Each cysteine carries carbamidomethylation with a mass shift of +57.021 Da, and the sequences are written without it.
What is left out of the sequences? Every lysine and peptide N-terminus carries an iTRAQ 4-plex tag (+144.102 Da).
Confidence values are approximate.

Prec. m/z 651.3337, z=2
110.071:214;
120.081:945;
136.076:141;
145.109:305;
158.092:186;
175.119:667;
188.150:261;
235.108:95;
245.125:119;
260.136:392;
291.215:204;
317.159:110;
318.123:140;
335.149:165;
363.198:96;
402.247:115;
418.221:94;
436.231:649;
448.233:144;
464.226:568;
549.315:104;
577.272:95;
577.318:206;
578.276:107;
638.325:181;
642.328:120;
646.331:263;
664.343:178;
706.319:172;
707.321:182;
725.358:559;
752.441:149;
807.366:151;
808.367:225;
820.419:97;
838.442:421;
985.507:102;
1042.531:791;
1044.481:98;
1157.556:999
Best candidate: DGFLSFQTSR
Confidence: 99%
Modifications: only the fixed ones
Elemental formula: C55[13C]3H88N15[15N]O18
Calculated mass: 1300.6534 Da
Cleavages seen: 7 of 9
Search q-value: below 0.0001
Source protein: Trafficking protein particle complex subunit 1 (Trappc1, Q5NCF2)
Location: 59-68
Taxon: Mus musculus
Observed mass: 1300.653 Da
Residues whose order the peaks leave open: F6-Q7, T8-S9
Interpreted peaks: 175.119 (y1) | 363.198 (y3) | 638.325 (y5) | 725.358 (y6) | 838.442 (y7) | 985.507 (y8) | 1042.531 (y9) | 260.136 (b1) | 317.159 (b2) | 464.226 (b3) | 664.343 (b5) | 158.092 (y1-NH3) | 245.125 (y2-NH3) | 646.331 (b5-H2O) | 436.231 (a3) | 642.328 (p-H2O++) | 235.108 (internal SF) | 120.081 (imm(F)) | 145.109 (whole tag)

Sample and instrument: The analysed material came from Mus musculus. Sample details: material: sperm; itraq mix: Cmtm4 knockout and wild type. The proteins underwent trypsin digestion. Instrument: Q Exactive.